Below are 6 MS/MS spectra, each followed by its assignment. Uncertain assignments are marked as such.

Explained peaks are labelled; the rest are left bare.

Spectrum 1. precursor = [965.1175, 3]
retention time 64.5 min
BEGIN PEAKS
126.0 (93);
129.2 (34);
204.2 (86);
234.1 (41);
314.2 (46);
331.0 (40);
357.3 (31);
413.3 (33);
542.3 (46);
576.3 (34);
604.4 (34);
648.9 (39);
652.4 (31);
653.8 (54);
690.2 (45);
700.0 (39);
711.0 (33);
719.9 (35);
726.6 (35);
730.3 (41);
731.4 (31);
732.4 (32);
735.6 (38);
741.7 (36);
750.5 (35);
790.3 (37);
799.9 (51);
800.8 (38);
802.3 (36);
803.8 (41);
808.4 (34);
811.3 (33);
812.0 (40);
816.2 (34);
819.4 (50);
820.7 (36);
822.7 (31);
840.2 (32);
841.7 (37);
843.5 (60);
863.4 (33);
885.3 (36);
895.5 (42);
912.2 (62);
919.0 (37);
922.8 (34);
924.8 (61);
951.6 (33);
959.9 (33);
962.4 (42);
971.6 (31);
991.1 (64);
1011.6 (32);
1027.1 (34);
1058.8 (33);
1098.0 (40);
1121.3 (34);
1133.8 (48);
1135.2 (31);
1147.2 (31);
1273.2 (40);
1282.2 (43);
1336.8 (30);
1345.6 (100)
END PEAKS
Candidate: unassigned

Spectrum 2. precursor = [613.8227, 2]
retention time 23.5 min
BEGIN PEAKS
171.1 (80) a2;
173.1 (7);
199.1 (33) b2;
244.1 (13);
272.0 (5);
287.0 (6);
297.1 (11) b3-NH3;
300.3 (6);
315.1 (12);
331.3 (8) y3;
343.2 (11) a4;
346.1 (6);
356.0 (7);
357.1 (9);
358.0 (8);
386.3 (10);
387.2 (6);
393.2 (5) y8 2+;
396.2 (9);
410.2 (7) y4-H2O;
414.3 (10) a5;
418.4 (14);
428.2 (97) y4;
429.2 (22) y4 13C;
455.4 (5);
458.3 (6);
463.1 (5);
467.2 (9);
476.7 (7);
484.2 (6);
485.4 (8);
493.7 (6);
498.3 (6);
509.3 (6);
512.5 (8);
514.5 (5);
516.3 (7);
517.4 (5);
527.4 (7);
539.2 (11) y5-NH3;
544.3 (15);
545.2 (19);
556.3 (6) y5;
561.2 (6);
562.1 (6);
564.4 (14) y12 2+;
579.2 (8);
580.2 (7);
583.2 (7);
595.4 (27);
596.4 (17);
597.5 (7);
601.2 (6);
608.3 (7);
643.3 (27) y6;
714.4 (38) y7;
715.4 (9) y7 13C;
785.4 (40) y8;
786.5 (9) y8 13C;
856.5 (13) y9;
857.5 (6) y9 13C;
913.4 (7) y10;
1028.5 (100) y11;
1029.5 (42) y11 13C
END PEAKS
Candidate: VVN[Deamidated]GAAASQPPSK
Confidence: 0.99
Mods: deamidation on N3; Intensity explained: 64%; Stretches of unproven order: P11-K13

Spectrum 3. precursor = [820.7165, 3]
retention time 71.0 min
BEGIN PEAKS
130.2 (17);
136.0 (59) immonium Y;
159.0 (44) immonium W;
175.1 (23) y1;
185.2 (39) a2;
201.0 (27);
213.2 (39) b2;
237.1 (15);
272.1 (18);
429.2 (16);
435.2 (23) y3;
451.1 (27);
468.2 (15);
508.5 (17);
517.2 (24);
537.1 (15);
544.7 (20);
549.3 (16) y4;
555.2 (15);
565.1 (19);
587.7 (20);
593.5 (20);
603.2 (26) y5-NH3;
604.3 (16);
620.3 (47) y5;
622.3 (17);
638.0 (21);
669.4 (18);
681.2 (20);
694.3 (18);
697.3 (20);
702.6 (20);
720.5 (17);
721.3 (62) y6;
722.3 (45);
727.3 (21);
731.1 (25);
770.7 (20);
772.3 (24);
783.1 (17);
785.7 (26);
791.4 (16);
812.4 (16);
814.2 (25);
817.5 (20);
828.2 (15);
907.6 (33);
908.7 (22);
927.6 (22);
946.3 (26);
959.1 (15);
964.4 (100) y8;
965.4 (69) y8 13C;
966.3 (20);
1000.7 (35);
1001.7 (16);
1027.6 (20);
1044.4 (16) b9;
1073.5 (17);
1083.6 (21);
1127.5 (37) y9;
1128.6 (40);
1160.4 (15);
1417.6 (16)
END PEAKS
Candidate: LVTSPC[Propionamide]C[Carbamidomethyl]IVTSTYGWTANMER
Confidence: 0.65

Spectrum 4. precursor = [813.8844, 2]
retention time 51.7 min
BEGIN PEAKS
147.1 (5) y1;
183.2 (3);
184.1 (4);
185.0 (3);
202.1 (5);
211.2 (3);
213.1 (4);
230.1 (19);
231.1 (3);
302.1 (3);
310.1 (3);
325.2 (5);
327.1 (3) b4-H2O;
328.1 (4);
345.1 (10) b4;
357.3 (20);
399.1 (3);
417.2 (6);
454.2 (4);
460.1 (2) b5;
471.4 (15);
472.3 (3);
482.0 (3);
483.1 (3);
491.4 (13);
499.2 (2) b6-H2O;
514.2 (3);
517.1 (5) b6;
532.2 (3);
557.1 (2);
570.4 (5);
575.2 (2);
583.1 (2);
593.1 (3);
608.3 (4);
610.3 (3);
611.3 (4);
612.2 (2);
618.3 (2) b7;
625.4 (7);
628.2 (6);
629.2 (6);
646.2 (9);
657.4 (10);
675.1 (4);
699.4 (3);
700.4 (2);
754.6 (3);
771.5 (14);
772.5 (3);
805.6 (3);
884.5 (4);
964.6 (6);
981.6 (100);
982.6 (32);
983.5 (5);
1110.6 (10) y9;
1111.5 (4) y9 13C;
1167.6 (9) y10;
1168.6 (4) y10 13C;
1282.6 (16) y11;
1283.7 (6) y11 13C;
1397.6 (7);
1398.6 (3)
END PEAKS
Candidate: DGTADGTFTTLDERK
Confidence: 0.45

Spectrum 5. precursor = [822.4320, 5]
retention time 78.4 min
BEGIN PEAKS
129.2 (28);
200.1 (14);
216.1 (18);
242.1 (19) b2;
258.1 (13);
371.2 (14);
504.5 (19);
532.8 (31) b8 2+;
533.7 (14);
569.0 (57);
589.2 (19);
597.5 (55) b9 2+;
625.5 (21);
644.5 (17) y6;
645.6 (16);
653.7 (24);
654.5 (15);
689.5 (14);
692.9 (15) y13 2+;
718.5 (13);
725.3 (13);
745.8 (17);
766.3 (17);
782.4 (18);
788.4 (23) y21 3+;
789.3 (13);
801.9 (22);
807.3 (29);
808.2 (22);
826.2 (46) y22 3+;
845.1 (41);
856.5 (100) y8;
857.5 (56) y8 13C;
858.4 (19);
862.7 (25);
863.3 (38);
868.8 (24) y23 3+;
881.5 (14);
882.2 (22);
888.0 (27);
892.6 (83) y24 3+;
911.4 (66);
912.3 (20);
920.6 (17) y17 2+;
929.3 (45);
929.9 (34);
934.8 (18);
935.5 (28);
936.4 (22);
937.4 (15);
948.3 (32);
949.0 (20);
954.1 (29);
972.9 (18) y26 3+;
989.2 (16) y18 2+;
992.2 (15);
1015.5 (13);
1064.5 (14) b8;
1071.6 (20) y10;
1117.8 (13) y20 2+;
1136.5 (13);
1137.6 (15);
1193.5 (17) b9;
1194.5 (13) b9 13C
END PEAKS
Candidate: KLH[Carbamidomethyl]EEEIQELQAQIQEQHVQIDVDVSKPDLTAALR
Confidence: 0.20
Could also be: KLHEEEIQELQAQIQEQH[Carbamidomethyl]VQIDVDVSKPDLTAALR (0.10); KLHEEEIQELQAQIQE[Carbamidomethyl]QHVQIDVDVSKPDLTAALR (0.10); KLHE[Carbamidomethyl]EEIQELQAQIQEQHVQIDVDVSKPDLTAALR (0.10)

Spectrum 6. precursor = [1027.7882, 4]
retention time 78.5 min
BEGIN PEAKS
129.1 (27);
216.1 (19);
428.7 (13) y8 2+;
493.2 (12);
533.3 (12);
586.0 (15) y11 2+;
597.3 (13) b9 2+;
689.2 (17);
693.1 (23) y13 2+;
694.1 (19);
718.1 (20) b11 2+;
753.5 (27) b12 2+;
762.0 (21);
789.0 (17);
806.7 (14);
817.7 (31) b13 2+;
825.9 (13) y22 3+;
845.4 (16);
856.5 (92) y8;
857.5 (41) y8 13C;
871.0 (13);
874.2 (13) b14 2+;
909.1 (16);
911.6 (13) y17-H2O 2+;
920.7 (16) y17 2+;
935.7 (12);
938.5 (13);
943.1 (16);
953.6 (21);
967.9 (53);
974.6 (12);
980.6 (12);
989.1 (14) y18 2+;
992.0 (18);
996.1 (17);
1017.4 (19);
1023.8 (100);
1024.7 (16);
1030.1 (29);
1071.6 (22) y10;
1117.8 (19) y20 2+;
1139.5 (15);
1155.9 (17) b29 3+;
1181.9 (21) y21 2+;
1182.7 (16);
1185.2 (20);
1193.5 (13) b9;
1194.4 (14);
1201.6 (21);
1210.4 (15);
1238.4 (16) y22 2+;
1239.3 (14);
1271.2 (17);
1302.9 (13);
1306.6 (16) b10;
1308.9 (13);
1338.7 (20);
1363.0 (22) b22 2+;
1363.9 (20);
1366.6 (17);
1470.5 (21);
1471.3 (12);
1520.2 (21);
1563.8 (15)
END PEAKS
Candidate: KLH[Carbamidomethyl]EEEIQELQAQIQEQHVQIDVDVSKPDLTAALR
Confidence: 0.30
Could also be: KLHE[Carbamidomethyl]EEIQELQAQIQEQHVQIDVDVSKPDLTAALR (0.10); KLHEE[Carbamidomethyl]EIQELQAQIQEQHVQIDVDVSKPDLTAALR (0.10); KLHEEE[Carbamidomethyl]IQELQAQIQEQHVQIDVDVSKPDLTAALR (0.10)

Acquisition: Taxonomy: Homo sapiens. Experimental condition: strain: HEK293T; material: cells; treatment: biotin; extract: streptavidin pull-down of biotinylated proteins. Protease: trypsin. The peptide ions were fragmented by HCD; the mass spectrometer was Orbitrap Fusion. Fragment masses are of low resolution, good to about 0.5 m/z.